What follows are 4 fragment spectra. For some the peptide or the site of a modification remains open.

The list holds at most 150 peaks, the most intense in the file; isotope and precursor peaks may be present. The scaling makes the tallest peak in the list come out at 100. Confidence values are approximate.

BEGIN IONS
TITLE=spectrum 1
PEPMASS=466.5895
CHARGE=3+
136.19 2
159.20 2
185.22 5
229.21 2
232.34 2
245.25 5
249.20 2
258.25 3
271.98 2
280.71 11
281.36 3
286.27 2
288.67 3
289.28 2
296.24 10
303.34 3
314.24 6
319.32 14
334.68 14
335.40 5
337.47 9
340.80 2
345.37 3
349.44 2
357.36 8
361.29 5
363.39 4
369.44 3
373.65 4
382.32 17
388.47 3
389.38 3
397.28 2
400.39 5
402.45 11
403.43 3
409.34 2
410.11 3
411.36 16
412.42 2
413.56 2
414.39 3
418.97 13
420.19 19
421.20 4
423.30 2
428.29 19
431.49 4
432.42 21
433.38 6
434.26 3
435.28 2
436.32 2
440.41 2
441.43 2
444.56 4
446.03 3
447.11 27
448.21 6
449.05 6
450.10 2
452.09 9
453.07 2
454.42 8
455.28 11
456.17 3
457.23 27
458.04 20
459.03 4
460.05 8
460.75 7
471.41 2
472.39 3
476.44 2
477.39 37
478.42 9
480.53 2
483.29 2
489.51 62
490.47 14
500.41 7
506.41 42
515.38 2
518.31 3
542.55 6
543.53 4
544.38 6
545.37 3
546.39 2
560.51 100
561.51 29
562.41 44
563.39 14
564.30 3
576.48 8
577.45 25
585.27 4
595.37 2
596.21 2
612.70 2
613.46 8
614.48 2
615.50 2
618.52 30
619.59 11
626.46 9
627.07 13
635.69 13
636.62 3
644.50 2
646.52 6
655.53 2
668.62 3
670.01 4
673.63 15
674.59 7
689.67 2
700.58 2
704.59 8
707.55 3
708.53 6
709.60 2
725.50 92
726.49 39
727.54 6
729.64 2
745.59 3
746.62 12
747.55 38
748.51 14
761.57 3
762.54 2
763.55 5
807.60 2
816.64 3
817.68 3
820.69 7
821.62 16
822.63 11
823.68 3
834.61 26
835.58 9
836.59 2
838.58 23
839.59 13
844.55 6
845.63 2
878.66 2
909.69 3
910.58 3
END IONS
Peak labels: {"363.39": "y3", "420.19": "y4", "477.39": "y5", "576.48": "y6", "627.07": "y12^2", "708.53": "b7", "821.62": "b8", "411.36": "b8^2", "489.51": "b10^2", "452.09": "b9-H2O^2", "402.45": "b8-H2O^2 or y4-H2O", "421.20": "y4+i", "478.42": "y5+i", "709.60": "b7+i", "822.63": "b8+i"}
ID: GSIHDVVLVGGSTR with an M+1 precursor
Match confidence: confident
Theoretical neutral mass: 1395.7470 Da
Neutral mass: 1396.747 Da (M+1 peak)

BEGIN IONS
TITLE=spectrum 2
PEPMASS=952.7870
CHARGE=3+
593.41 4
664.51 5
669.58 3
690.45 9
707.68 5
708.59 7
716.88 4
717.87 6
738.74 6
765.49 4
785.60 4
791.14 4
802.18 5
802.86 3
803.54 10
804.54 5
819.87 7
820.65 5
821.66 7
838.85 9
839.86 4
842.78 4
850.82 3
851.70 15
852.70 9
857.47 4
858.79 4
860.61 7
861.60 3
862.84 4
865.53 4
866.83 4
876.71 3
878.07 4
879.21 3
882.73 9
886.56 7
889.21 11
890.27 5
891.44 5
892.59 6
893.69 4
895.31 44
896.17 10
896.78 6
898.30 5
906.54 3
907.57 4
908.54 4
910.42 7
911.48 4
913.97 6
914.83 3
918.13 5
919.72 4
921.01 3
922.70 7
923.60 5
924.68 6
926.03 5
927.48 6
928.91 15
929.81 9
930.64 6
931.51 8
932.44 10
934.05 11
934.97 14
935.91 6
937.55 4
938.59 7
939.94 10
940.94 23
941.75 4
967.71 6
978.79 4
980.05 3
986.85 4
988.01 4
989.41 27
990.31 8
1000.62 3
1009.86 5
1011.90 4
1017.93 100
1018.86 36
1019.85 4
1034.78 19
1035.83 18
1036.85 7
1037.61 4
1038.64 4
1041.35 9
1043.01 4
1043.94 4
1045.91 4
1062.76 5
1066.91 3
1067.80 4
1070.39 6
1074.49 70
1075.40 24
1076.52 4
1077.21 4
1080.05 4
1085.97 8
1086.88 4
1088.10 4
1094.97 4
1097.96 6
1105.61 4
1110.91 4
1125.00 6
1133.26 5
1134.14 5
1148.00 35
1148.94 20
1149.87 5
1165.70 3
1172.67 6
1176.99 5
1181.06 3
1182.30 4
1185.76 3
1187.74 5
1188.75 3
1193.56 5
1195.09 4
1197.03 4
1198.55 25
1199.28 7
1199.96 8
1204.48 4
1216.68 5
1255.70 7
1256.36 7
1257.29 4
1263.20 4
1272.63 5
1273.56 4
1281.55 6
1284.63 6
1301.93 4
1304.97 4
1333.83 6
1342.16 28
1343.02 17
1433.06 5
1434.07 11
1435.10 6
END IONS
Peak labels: {"857.47": "y7", "838.85": "y14^2", "989.41": "y17^2", "1017.93": "y18^2", "1074.49": "y19^2", "1148.00": "y20^2", "934.97": "b18^2", "1198.55": "y10 or y21^2"}
ID: ATNGDTFLGGEDFDN[+0.9840]TLVEHLLAEFK with an M+2 precursor
Match confidence: tentative
Neutral mass: 2855.339 Da (M+2 peak)

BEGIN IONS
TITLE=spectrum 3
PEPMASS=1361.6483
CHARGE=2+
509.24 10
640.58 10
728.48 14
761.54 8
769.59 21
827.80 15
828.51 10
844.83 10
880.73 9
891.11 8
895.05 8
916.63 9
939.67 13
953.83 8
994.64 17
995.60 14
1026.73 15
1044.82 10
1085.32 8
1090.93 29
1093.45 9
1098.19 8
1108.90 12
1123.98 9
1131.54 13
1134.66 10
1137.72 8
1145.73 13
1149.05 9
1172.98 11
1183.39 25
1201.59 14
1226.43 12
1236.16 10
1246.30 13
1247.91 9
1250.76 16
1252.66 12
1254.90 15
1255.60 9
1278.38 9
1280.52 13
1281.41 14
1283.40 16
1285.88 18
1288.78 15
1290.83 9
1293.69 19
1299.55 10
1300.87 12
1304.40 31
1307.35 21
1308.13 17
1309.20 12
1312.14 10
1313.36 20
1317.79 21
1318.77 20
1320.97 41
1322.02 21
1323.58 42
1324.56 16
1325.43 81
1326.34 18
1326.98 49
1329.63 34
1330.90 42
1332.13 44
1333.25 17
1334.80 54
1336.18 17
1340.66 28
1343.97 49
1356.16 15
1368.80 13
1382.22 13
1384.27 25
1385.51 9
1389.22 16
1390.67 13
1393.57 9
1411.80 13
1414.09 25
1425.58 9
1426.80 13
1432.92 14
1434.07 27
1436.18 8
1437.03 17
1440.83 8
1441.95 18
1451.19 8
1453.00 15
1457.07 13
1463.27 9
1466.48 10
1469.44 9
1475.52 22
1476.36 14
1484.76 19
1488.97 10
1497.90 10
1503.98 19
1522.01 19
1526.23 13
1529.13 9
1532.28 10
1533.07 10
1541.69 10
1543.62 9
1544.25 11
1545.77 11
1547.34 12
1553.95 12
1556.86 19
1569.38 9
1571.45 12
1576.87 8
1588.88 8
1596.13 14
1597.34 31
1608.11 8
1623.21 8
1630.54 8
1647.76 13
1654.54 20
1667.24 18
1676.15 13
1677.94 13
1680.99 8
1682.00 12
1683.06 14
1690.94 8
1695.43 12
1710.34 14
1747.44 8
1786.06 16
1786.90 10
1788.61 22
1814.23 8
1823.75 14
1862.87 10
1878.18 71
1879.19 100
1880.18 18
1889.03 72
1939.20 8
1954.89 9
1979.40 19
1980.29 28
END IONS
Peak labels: {"916.63": "y8", "891.11": "y15^2", "1878.18": "y16", "939.67": "y16^2", "1325.43": "y23^2", "1879.19": "y16+i"}
ID: AEEIVSNTPNAYM[+15.9949]LQQFENPANPK with an M+1 precursor
Match confidence: doubtful
Neutral mass: 2721.282 Da (M+1 peak)

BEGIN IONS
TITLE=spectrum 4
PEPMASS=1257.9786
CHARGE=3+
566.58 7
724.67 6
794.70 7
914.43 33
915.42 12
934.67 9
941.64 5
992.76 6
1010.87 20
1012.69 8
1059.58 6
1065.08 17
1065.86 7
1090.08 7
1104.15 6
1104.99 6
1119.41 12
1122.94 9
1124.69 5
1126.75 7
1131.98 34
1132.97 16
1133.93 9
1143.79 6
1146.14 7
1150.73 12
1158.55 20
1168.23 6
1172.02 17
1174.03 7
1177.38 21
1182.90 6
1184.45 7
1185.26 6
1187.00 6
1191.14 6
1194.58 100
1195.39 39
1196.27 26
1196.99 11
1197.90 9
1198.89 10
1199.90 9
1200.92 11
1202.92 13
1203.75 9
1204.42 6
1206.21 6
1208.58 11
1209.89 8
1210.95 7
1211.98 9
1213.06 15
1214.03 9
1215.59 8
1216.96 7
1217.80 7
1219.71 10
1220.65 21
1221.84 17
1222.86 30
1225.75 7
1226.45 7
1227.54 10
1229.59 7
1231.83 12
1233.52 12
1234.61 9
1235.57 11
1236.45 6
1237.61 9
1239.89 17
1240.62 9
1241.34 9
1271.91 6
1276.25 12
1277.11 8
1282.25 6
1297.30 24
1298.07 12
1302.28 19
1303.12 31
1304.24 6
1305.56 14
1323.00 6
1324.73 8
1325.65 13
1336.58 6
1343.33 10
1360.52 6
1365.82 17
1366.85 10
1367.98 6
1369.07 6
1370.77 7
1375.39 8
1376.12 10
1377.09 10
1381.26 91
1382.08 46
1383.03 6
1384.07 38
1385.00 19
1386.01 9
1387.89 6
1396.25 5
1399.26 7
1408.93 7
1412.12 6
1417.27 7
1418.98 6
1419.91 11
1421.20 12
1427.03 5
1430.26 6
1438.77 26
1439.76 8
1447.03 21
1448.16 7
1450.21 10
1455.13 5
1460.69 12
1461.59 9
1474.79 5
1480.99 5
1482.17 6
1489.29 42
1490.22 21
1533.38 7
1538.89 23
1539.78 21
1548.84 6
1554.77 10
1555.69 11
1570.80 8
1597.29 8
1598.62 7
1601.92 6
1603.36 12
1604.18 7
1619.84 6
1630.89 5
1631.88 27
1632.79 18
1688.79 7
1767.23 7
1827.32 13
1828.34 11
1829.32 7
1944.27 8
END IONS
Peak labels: {"1131.98": "y10", "1376.12": "y12", "1447.03": "y13", "1827.32": "y17", "914.43": "y17^2", "1194.58": "y23^2", "1177.38": "y34^3", "566.58": "b7", "794.70": "b9", "1010.87": "b11", "1384.07": "b14", "1480.99": "b15", "1944.27": "b20", "1369.07": "b28^2", "992.76": "b11-H2O", "1202.92": "b13-H2O", "1132.97": "y10+i", "1203.75": "b13-H2O+i", "1377.09": "y12+i", "1385.00": "b14+i", "1448.16": "y13+i", "1482.17": "b15+i", "1828.34": "y17+i"}
ID: IAGGPLGEVTDPIYPGGSFDPLGLAEDPEAFAELKVK with an M+2 precursor
Match confidence: tentative
Neutral mass: 3770.914 Da (M+2 peak)

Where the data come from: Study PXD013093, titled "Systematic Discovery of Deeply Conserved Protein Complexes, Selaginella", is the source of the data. organism=Selaginella moellendorffii. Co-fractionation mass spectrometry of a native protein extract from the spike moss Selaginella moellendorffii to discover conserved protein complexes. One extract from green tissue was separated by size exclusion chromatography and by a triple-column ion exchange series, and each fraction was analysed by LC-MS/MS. Enzyme: trypsin. Note that the instrument was Orbitrap Fusion Lumos. Fragment tolerance: 0.5 m/z.